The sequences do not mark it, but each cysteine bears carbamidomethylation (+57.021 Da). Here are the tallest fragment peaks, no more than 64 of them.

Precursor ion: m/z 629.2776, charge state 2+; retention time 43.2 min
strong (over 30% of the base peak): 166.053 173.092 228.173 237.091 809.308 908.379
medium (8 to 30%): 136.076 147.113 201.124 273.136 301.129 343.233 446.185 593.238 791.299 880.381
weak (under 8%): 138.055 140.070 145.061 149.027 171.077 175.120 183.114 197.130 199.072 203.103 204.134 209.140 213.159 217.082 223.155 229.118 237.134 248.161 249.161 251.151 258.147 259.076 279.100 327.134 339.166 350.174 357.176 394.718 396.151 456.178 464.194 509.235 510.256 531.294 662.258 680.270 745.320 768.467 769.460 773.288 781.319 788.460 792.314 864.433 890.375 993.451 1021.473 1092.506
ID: HYYESEVLAM[Oxidation]
Match confidence: 0.99
Mods: oxidation on M10 | Elemental formula: C56H80N12O19S | Calculated monoisotopic mass: 1256.5383 Da | Bond coverage: 8 of 9 | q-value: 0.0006 | Species: Homo sapiens | Order taken from the database: H1-Y2
Matched peaks:
m/z 166.053: y1
m/z 237.091: y2
m/z 350.174: y3
m/z 301.129: b2
m/z 464.194: b3
m/z 593.238: b4
m/z 680.270: b5
m/z 809.308: b6
m/z 908.379: b7
m/z 1021.473: b8
m/z 1092.506: b9
m/z 173.092: y2-CH4SO
m/z 446.185: b3-H2O
m/z 662.258: b5-H2O
m/z 791.299: b6-H2O
m/z 396.151: b6-H2O^2+
m/z 890.375: b7-H2O
m/z 273.136: a2
m/z 781.319: a6
m/z 880.381: a7
m/z 199.072: int ES-H2O
m/z 201.124: int EV-CO
m/z 213.159: int VL
m/z 217.082: int ES
m/z 229.118: int EV
m/z 327.134: int YY
m/z 456.178: int YYE
m/z 136.076: immonium Y

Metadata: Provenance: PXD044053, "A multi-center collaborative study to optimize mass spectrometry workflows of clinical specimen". Biological source: Homo sapiens. Proteolysis was carried out with trypsin. Fragmented using HCD.